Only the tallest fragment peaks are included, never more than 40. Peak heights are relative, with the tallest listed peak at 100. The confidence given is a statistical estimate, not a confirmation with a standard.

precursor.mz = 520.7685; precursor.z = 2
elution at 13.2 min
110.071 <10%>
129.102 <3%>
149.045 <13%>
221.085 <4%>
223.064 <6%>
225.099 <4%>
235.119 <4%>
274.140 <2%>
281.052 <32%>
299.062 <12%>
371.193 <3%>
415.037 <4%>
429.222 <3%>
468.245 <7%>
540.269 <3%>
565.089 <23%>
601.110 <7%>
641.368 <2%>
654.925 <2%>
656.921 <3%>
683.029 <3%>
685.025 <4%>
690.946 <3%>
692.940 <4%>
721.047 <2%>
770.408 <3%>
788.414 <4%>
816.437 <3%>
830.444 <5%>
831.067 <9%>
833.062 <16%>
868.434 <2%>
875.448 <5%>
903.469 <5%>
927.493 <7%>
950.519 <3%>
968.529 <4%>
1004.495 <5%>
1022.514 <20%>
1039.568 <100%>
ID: HSAVKQHSF (confidence 90%)
Modifications: none
Chemical formula: C46H69N15O13
Protein match: Unconventional myosin-Va (MYO5A, Q9Y4I1)
Order not shown by the fragments: A3-H7
Peak labels: 816.437: y7, 903.469: y8, 225.099: b2, 788.414: b7, 875.448: b8, 770.408: b7-H2O, 429.222: b8-H2O^2, 110.071: imm. H

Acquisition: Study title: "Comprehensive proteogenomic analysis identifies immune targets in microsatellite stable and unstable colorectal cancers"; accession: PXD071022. Species sampled: Homo sapiens. Sample details: material: primary tumor tissue (colon); clinical group: colorectal adenocarcinoma; extract: HLA class I peptides (W6/32 immunoprecipitation). Note that the peptides were measured with no protease digestion. MS/MS acquired on Orbitrap Ascend.